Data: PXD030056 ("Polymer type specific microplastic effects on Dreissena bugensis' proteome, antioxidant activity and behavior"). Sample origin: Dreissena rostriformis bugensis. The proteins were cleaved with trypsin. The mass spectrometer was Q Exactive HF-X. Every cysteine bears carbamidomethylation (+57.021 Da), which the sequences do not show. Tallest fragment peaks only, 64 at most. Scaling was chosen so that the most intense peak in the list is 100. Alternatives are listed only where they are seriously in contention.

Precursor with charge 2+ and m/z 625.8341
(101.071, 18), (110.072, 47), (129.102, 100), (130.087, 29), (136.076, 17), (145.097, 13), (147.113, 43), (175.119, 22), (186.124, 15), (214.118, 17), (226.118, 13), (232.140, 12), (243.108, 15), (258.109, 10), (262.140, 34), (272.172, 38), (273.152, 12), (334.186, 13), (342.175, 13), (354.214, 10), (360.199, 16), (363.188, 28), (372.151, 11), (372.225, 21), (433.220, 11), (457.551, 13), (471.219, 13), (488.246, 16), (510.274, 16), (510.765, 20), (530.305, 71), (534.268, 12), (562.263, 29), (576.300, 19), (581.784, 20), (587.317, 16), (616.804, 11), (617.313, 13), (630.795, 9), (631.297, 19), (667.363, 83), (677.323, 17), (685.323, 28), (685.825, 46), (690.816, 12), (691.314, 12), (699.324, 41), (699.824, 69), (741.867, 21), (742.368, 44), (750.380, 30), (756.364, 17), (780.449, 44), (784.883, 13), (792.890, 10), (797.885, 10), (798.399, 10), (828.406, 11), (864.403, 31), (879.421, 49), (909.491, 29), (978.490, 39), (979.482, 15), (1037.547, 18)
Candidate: VNQELHGIQGR
Conf.: 0.75
Close rivals: something unlisted 0.25
Neutral mass: 1249.654 Da
Peak assignments:
ion	m/z
y6	667.36
y5	530.31
imm. H	110.07
y7	780.45
y8	909.49
y1	175.12
y9-17^2	510.77
y10^2	576.30
y9	1037.55
imm. Q	101.07
b2	214.12
y3	360.20
a2	186.12
y6^2	334.19
b4	471.22
b3	342.18
y2	232.14
internal NQE	372.15